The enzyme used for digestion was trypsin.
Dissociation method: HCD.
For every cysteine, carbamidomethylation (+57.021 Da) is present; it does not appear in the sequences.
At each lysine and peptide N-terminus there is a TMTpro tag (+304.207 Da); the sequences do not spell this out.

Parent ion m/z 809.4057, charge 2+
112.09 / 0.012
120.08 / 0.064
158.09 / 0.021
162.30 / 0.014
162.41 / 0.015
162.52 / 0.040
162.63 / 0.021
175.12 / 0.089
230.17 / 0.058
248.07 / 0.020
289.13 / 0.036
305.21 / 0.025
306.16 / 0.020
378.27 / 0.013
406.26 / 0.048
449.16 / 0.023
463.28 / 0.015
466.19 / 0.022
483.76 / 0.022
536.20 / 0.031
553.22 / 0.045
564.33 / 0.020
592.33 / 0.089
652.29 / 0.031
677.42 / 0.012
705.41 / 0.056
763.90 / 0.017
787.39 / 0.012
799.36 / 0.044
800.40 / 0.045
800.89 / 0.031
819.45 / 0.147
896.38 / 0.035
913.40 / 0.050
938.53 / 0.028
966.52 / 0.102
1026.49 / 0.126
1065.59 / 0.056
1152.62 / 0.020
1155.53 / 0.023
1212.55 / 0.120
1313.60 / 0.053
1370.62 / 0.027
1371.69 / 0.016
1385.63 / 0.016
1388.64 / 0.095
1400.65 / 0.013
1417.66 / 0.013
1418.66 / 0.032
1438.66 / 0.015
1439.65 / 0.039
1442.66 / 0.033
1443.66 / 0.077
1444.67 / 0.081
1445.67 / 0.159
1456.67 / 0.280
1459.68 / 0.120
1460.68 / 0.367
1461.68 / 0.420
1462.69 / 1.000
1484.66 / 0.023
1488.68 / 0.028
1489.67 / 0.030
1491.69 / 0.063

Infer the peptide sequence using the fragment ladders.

Neutral mass 1616.797 Da (precursor m/z 809.4057, 2+).

Beginning at water plus a proton (19.018), read the y ions from the C-terminus:
y1 175.12: +156.10 = R
y2 306.16: +131.04 = M
y3 466.19: +160.03 = C(+57.02)
y4 553.22: +87.03 = S
y5 652.29: +99.07 = V
y6 799.36: +147.07 = F
y7 913.40: +114.04 = N
y8 1026.49: +113.09 = L/I
y9 1155.53: +129.04 = E
y10 1212.55: +57.02 = G
MH+ exceeds the last y ion by 405.25, corresponding to T with the terminal +304.21

From a start of one proton (1.007), the b ions read from the N-terminal end:
b1 406.26: +405.25 = T with the terminal +304.21
b2 463.28: +57.02 = G
b3 592.33: +129.05 = E
b4 705.41: +113.08 = L/I
b5 819.45: +114.04 = N
b6 966.52: +147.07 = F
b7 1065.59: +99.07 = V
b8 1152.62: +87.03 = S
Subtract the last b ion from the whole peptide (MH+, less water): 447.17 = a stretch of undetermined residues

Peptide match TGELNFVSCMR; calc. mass 1616.798 Da. The mass differences alone cannot distinguish L from I.

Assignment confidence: 99%
Peak identities: 175.12 is y1, 306.16 is y2, 466.19 is y3, 553.22 is y4, 652.29 is y5, 799.36 is y6, 913.40 is y7, 1026.49 is y8, 1155.53 is y9, 1212.55 is y10, 406.26 is b1, 463.28 is b2, 592.33 is b3, 705.41 is b4, 819.45 is b5, 966.52 is b6, 1065.59 is b7, 1152.62 is b8, 158.09 is y1-NH3, 289.13 is y2-NH3, 449.16 is y3-NH3, 536.20 is y4-NH3, 896.38 is y7-NH3, 378.27 is a1, 564.33 is a3, 677.42 is a4, 938.53 is a6, 800.40 is precursor-H2O^2+, 800.89 is precursor-NH3^2+, 112.09 is imm R-NH3, 120.08 is imm F, 305.21 is intact tag